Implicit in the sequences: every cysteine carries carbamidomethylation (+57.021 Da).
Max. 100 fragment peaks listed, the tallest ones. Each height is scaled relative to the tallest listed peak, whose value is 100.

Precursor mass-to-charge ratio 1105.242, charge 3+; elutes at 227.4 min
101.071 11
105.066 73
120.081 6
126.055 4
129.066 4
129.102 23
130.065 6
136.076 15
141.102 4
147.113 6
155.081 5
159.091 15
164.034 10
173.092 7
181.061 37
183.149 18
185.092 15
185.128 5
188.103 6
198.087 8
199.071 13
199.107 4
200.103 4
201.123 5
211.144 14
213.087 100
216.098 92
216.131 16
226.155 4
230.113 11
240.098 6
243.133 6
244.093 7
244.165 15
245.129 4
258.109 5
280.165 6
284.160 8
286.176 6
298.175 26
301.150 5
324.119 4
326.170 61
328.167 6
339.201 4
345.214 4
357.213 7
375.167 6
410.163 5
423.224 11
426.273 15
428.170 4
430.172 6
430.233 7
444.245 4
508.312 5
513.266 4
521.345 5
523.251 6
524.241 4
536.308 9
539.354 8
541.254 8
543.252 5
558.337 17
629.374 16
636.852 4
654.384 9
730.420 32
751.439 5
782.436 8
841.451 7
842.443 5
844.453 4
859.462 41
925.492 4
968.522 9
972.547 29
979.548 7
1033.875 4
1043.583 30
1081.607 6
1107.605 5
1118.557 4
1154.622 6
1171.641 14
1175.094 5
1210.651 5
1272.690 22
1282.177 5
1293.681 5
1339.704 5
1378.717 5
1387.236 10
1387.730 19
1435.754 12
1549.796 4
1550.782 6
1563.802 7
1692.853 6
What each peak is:
y1	147.11
y2	244.17
y3	345.21
y5	558.34
y6	629.37
y7	730.42
y8	859.46
y8^2	430.23
y9	972.55
y10	1043.58
y11	1171.64
y12	1272.69
y12^2	636.85
y13	1435.75
y14	1563.80
y15	1692.85
y24^2	1387.24
y27^2	1549.80
b2	216.10
b5	541.25
y1-H2O	129.10
y2-H2O	226.16
y8-H2O	841.45
y8-NH3	842.44
y11-NH3	1154.62
b2-H2O	198.09
b2-NH3	199.07
b4-H2O	410.16
b5-H2O	523.25
b5-NH3	524.24
a2	188.10
a5	513.27
int TAG	230.11
int PIS-H2O	280.17
int PIS	298.18
int TQA	301.15
int PDL	326.17
int KID	357.21
int PDLP	423.22
int PISK	426.27
int DQW	430.17
int SKID	444.25
int PDLPI	536.31
int PISKI	539.35
int IDQW	543.25
int PISKID	654.38
Q immonium	101.07
Y immonium	136.08
W immonium	159.09
y24^2 13C	1387.73
Assignment: SQPDLPISKIDQWLEQYTQAIETAGRTPK [0.99]
Calculated mass: 3312.6990 Da; Backbone bonds with an ion: 16 of 28; Protein: Lymphocyte-specific protein 1 (LSP1, P33241); Position in protein: 218-246; Protein's organism: Homo sapiens; Stretches of unproven order: S1-Q2, P3-L5, P6-L14, G25-R26

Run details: The biological material was derived from Homo sapiens. Experimental condition: material: peripheral blood mononuclear cells; treatment: inflammatory stimulation plus dexamethasone; extract: nuclear proteins; method: Q Exactive LC-MS/MS. Proteins were digested with trypsin. Which fragmentation method? HCD.